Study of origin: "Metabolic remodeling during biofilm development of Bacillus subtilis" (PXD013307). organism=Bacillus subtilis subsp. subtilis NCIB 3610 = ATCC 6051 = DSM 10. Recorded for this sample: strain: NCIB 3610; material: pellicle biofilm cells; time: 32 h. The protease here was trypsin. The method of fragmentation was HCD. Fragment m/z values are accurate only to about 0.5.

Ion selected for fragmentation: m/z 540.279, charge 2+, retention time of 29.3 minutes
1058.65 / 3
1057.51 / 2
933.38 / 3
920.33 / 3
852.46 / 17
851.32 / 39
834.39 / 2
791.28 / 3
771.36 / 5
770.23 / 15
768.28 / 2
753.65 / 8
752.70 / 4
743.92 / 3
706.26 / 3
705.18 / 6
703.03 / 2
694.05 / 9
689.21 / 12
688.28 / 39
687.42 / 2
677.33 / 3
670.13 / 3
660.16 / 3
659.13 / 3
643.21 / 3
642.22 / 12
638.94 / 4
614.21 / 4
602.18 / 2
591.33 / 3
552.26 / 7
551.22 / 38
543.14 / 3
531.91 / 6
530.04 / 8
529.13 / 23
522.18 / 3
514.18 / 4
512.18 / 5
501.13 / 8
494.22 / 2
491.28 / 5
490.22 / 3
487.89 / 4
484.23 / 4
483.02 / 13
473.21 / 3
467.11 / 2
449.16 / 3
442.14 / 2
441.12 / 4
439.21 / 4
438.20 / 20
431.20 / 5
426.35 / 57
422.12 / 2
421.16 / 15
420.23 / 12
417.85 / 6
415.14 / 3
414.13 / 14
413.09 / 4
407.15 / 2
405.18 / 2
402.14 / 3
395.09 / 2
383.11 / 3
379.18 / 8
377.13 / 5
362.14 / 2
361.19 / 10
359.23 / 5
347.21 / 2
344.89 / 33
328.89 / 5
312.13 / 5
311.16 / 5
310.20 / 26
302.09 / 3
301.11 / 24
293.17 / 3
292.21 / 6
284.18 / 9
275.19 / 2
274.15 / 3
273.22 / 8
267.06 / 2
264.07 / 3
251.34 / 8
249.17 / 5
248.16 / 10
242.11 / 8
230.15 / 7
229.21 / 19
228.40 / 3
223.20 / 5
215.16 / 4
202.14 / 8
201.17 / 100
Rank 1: DIYHIQYK
Confidence in the match: 99%
Modifications: none | Elemental formula: C51H74N12O14 | Matched intensity: 61% | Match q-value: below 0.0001 | From protein: Probable hydrolase YhcX (yhcX, P54608) | Residues: 505-512
Fragment ions:
310.20	y2
438.20	y3
551.22	y4
688.28	y5
344.89	y5++
851.32	y6
426.35	y6++
483.02	y7++
229.21	b2
529.13	b4
642.22	b5
770.23	b6
933.38	b7
420.23	y3-H2O
421.16	y3-NH3
201.17	a2
501.13	a4
422.12	y3-NH3 M+1
439.21	y3 M+1
530.04	b4 M+1
552.26	y4 M+1
643.21	b5 M+1
689.21	y5 M+1
771.36	b6 M+1
852.46	y6 M+1